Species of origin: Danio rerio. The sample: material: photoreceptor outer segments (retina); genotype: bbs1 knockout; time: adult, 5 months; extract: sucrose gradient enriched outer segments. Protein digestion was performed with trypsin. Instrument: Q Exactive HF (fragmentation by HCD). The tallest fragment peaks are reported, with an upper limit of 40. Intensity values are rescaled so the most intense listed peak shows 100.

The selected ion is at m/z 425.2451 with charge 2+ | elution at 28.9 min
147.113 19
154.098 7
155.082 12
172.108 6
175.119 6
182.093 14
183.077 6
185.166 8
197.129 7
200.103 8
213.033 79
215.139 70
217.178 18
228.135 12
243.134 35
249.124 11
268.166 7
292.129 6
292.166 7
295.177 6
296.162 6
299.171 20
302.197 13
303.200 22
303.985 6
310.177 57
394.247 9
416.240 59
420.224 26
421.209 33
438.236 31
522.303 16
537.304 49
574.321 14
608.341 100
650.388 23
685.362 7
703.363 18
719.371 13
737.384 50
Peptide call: QAIVQYK
Probability correct: 0.99
Elemental formula: C39H64N10O11; Calculated monoisotopic mass: 848.4756 Da; Precursor mass error: +0.1 ppm; Matched intensity: 42%; Bonds covered: 5 of 6
Peak identities:
147.113  y1
172.108  a2
182.093  b2-H2O
183.077  b2-NH3
200.103  b2
292.166  y2-H2O
295.177  b3-H2O
296.162  b3-NH3
310.177  y2
394.247  b4-H2O
416.240  p-H2O(2+)
420.224  y3-H2O
421.209  y3-NH3
438.236  y3
522.303  b5-H2O
537.304  y4
650.388  y5
685.362  b6-H2O